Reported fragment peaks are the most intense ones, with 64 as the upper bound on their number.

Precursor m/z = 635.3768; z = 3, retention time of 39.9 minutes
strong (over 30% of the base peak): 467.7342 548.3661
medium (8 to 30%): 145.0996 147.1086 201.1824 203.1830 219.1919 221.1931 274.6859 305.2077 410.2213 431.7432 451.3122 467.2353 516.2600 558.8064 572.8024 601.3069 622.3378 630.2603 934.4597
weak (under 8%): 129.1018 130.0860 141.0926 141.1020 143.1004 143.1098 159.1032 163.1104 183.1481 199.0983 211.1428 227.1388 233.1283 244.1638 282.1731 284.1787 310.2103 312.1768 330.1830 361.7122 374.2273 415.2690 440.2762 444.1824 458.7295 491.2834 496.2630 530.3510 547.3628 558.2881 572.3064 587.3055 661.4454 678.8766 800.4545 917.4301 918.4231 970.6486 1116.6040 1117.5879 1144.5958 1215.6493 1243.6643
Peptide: (+304.21)-WGRDDPIVLPK(+304.21)
How sure: very high, 99%
Other candidates: -
Mods: an iTRAQ 8-plex tag on the N-terminus and an iTRAQ 8-plex tag on K11
Chemical formula: C74[13C]14H142N22[15N]2O22
Theoretical neutral mass: 1903.1141 Da
Share of listed intensity explained: 59%
Cleavages seen: 8 of 10
Observed mass: 1903.109 Da
Order not shown by the fragments: G2-D4
Peak identities: 183.1481: int. PI-CO, 211.1428: int. PI, 274.6859: y(2)++, 305.2077: intact tag, 310.2103: int. PIV, 410.2213: b(4)++, 444.1824: int. GRDD, 451.3122: y(1), 458.7295: b(5)-H2O++, 467.7342: b(5)++, 491.2834: b(1), 516.2600: b(6)++, 548.3661: y(2), 572.8024: b(7)++, 622.3378: b(8)++, 661.4454: y(3), 678.8766: b(9)++, 917.4301: b(5)-NH3, 934.4597: b(5), 970.6486: y(6), 1116.6040: a(7), 1144.5958: b(7), 1243.6643: b(8)

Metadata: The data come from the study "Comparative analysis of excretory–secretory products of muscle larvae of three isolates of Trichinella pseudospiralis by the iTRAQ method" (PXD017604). Sample species: Trichinella pseudospiralis. Conditions of this sample: material: excretory-secretory products of muscle larvae; time: muscle larva stage; isolates mixed: USA, Australia, Russia (2 channels each). Digestion: trypsin. Acquisition was done on Q Exactive.